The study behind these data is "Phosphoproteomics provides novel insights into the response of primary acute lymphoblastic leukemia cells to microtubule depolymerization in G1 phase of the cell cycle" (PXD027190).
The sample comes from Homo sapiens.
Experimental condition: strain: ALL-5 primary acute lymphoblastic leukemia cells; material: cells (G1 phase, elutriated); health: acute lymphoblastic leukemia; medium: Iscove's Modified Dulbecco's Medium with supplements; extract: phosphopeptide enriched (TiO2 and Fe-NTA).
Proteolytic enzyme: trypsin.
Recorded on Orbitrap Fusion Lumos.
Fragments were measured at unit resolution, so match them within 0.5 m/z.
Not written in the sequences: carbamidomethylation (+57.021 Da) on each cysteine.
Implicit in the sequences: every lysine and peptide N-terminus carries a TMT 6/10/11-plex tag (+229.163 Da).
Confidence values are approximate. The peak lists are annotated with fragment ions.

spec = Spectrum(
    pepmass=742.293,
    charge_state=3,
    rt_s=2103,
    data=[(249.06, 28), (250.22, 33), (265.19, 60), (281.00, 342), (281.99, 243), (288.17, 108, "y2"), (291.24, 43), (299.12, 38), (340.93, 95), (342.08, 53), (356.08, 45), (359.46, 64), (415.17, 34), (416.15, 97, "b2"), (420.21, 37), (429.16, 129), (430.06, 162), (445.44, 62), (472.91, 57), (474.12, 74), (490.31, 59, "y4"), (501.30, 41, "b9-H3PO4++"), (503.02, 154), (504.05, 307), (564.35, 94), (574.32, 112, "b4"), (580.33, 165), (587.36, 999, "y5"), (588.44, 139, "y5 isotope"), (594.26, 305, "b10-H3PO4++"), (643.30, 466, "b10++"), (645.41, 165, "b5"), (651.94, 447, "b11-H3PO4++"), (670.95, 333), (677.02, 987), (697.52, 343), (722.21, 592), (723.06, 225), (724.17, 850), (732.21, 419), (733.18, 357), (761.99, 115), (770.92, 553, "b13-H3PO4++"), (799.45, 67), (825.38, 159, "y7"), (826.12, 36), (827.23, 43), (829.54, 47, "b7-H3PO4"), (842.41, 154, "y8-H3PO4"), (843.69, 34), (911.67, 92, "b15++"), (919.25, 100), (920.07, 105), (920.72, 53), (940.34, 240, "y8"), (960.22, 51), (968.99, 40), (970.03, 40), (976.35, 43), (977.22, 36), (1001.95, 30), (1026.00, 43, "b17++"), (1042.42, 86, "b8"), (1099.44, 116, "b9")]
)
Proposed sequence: GESAADS(ph)DGWDS(ph)APSDLR (0.98)
Explained intensity: 38%; Backbone bonds with an ion: 12 of 17; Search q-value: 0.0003; From protein: PHD finger protein 23 (PHF23, Q9BUL5); Location: 68-85; Taxon: Homo sapiens; Observed mass: 2223.857 Da; Order not fixed by the main ion series: G1-E2, S3-A4, D6-D8, S12-A13